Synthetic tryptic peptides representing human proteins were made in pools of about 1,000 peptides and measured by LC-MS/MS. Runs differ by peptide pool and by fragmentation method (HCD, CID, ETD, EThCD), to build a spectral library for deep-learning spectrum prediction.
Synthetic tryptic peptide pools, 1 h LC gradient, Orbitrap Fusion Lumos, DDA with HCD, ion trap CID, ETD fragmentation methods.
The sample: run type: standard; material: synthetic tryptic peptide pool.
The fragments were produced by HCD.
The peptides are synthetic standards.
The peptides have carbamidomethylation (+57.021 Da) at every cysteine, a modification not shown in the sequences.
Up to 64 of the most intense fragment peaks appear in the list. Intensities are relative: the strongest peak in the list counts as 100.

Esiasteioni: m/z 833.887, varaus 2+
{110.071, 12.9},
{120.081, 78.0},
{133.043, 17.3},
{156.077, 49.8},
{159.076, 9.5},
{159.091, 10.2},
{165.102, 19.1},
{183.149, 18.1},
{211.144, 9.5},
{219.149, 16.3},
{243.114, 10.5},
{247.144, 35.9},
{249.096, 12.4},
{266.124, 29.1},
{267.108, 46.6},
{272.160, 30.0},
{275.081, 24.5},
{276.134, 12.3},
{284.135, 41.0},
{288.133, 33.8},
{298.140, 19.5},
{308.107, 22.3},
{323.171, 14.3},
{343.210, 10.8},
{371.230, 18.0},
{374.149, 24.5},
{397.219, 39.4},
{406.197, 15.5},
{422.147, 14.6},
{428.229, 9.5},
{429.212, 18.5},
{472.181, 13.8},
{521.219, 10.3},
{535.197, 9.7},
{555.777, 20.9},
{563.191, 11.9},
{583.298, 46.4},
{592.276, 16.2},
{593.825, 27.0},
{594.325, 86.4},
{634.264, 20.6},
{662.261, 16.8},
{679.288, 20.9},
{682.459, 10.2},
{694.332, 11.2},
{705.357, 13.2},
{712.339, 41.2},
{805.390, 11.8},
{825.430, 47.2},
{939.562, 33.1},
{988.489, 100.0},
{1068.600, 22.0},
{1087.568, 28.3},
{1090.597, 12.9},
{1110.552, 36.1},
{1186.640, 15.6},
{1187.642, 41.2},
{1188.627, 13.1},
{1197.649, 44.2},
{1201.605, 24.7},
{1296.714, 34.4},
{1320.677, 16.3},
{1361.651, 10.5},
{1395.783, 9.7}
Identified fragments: 156.077 is y1 +H; 284.135 is y2 +Q; 397.219 is y3 +I; 583.298 is y4 +W; 712.339 is y5 +E; 825.430 is y6 +L; 988.489 is y7 +Y; 1087.568 is y8 +V; 1201.605 is y9 +N; 1361.651 is y10 +C; 159.076 is b2 +AS; 679.288 is b6; 266.124 is y2-H2O; 267.108 is y2-NH3; 694.332 is y5-H2O; 288.133 is b3-H2O; 563.191 is b5-NH3; 662.261 is b6-NH3; 275.081 is internal CN; 308.107 is internal FC; 374.149 is internal CNV; 406.197 is internal YLE; 422.147 is internal FCN; 428.229 is internal WIQ; 429.212 is internal LEW; 521.219 is internal FCNV; 592.276 is internal YLEW; 110.071 is imm(H); 120.081 is imm(F); 133.043 is imm(C(cam)); 159.091 is imm(W)
Interpretation: ASFCNVYLEWIQH
Est. probability: 99%
Molecular formula: C77H107N19O21S; Bonds covered: 11 of 12; Residues whose order the peaks leave open: A1-S2